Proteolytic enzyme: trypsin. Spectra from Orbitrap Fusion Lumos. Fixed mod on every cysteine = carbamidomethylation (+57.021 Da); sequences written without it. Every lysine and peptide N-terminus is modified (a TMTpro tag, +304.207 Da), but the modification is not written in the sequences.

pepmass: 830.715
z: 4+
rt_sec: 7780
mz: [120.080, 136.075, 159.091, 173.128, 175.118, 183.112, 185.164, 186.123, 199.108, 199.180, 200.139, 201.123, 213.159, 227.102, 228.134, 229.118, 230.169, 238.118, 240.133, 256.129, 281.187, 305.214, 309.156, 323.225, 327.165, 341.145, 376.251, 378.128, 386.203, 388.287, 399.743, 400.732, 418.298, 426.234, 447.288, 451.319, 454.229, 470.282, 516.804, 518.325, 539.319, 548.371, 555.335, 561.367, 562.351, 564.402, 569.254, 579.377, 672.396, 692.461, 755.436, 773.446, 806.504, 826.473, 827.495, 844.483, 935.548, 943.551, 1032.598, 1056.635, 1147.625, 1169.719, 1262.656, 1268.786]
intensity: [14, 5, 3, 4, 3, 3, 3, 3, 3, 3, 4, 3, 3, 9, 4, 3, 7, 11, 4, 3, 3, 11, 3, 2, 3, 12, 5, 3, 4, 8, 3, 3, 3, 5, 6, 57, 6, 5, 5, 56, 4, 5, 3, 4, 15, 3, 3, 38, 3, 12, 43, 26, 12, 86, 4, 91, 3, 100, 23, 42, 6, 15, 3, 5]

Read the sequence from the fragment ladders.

The neutral mass is 3318.831 Da for the 4+ precursor at m/z 830.715.

Take water plus a proton (19.018) as the start and read the y series from the C-terminus:
y1 451.319: +432.301 = K(+304.21)
y2 579.377: +128.058 = Q
y3 692.461: +113.084 = L/I
y4 806.504: +114.043 = N
y5 935.548: +129.044 = E
y6 1032.598: +97.050 = P
y7 1147.625: +115.027 = D
y8 1262.656: +115.031 = D
From the final y ion to the full peptide (MH+): 2057.18 = a gap, not read here

Beginning at a proton (1.007), read the b ions from the N-terminus:
b1 376.251: +375.244 = A with the terminal +304.21
b2 447.288: +71.037 = A
b3 518.325: +71.037 = A
b5 672.396: +154.071 = a gap that could be G + P
b6 773.446: +101.050 = T
b7 844.483: +71.037 = A
b8 943.551: +99.068 = V
b9 1056.635: +113.084 = L/I
b10 1169.719: +113.084 = L/I
b11 1268.786: +99.067 = V

Between the cleavages of b 1268.786 and y 1262.656, by the precursor mass: 789.40 = a gap, not read here

Result: AAA<gap 154.071>TAVLLV<gap 789.40>DDPENLQK, incomplete where a mass is shown. I and L are not distinguished.

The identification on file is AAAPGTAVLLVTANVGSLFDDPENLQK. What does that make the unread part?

- PG: calculated 154.074, observed 154.071
- TANVGSLF: calculated 789.402, observed 789.40
Calculated mass 3318.832 Da; observed 3318.831 Da.

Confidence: 0.99
Fragment annotation:
451.319: y1
579.377: y2
692.461: y3
806.504: y4
935.548: y5
1032.598: y6
516.804: y6 2+
1147.625: y7
1262.656: y8
376.251: b1
447.288: b2
518.325: b3
672.396: b5
773.446: b6
844.483: b7
943.551: b8
1056.635: b9
1169.719: b10
1268.786: b11
561.367: y2-H2O
562.351: y2-NH3
755.436: b6-H2O
173.128: internal VT-CO
183.112: internal VT-H2O
185.164: internal VL-CO
199.108: internal PE-CO
200.139: internal NL-CO
201.123: internal VT
213.159: internal VL
227.102: internal PE
228.134: internal NL
238.118: internal PGT-H2O
240.133: internal AAP
256.129: internal PGT
327.165: internal APGT
341.145: internal PEN
378.128: internal FDD
386.203: internal VTAN
426.234: internal PGTAV
454.229: internal PENL
539.319: internal PGTAVL
120.080: imm. F
305.214: whole tag